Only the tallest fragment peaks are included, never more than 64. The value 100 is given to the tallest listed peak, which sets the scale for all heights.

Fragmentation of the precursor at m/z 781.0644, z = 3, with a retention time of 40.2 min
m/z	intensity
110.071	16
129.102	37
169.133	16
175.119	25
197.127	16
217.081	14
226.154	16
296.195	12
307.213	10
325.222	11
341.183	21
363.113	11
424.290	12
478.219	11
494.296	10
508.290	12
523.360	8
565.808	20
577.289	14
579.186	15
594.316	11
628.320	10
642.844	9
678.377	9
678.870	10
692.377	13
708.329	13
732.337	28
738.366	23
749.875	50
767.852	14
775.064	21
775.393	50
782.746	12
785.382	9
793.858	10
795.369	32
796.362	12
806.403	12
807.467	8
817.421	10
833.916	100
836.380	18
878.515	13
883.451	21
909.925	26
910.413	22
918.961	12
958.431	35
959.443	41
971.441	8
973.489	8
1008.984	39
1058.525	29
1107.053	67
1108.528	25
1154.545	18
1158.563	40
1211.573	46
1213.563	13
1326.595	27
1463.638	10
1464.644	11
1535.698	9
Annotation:
  110.071 imm(H)
  169.133 int PV-CO
  175.119 y1
  197.127 int PV
  217.081 int TD
  226.154 b2
  296.195 int PVV
  307.213 b3-H2O
  325.222 b3
  424.290 b4
  478.219 y4
  508.290 b9^2
  523.360 b5
  565.808 b10^2
  577.289 y5
  594.316 b11^2
  642.844 b12^2
  692.377 b13^2
  708.329 y6
  732.337 y13^2
  738.366 y20^3
  767.852 y14^2
  775.064 precursor-H2O^3
  775.393 precursor-NH3^3
  795.369 y7
  817.421 b15^2
  836.380 y15^2
  878.515 b8
  909.925 y16^2
  958.431 y8
  959.443 y17^2
  1008.984 y18^2
  1058.525 y19^2
  1107.053 y20^2
  1154.545 y10
  1211.573 y11
  1326.595 y12
  1463.638 y13
  1464.644 y13+i
Ranking: {"KPVVVFHAHDGPVYSMVSTDR": 0.99}
Modified residues: none | Precursor mass error: +1.2 ppm | Bond coverage: 18 of 20 | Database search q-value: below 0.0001 | Protein match: THO complex subunit 6 homolog (Thoc6, Q5U4D9) | Location: 67-87 | Species: Mus musculus | Residues the ladder does not order: S18-D20

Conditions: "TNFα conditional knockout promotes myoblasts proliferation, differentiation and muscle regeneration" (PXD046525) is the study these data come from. Origin (species): Mus musculus. Sample conditions: material: primary myoblasts; genotype: floxed control (Tnf flox); time: 2 days differentiation; extract: nuclear protein fraction. The sample was digested using trypsin. Measured on Orbitrap Exploris 480 (HCD).